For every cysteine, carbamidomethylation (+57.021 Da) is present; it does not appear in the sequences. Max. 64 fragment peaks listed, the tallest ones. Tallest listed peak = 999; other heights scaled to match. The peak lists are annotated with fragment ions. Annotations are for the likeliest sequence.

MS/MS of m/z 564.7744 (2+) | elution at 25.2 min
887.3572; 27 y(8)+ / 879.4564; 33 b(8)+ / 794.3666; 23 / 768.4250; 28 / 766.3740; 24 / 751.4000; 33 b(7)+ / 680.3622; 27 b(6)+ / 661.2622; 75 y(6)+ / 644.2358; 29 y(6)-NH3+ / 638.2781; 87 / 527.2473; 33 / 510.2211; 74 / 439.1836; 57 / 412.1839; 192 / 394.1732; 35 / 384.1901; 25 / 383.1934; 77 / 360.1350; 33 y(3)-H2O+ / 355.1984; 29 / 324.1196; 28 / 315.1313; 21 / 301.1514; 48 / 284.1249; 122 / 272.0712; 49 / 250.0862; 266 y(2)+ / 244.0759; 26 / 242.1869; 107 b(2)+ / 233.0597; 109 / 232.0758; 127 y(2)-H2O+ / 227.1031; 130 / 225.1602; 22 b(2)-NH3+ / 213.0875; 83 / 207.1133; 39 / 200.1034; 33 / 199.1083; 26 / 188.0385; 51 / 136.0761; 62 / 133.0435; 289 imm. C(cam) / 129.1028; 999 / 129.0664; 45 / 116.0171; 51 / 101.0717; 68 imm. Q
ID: LKPEPDAQCA
Confidence: firm, 99%
Lower-ranked matches: none
Modifications: only the fixed ones; Monoisotopic mass: 1127.5281 Da; Precursor error: +5.4 ppm; Intensity explained: 30%; Cleavages seen: 5 of 9; Peptide ends: one end was not made by the enzyme; Residues the ladder does not order: L1-K2, P3-E4, P5-D6, C9-A10

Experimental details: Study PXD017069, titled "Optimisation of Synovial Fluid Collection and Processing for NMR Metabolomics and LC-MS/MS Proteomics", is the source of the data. The sample was taken from Equus caballus. The peptides come from proteins digested with trypsin. Analysis was carried out on Q Exactive.